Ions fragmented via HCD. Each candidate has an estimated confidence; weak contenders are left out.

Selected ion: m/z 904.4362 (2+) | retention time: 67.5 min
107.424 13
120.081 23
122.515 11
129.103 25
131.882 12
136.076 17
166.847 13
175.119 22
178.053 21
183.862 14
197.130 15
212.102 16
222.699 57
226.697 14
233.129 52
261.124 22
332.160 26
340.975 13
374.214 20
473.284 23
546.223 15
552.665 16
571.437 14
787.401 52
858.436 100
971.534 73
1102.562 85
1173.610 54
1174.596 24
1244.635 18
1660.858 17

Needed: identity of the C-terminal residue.
Arginine, i.e. R.

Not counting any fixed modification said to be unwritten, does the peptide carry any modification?
The answer is no.

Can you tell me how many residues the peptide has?
17 amino acid residues.

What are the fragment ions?
m/z 136.08: Imm-Y
m/z 175.12: y1
m/z 233.13: PY-CO internal
m/z 261.12: PY internal
m/z 332.16: PYA internal
m/z 374.21: y3
m/z 473.28: y4
m/z 546.22: b5-H2O
m/z 787.40: y7
m/z 858.44: y8
m/z 971.53: y9
m/z 1102.56: y10
m/z 1173.61: y11
m/z 1244.64: y12

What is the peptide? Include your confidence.
ESSPYAAMLAAQDVAQR
Assignment confidence: high, 99%

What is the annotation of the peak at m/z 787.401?
m/z 787.401 is due to y7, that is, the last 7 residues (AQDVAQR), charge 1+.

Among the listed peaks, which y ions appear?
y1, y3, y4, y7, y8, y9, y10, y11 and y12.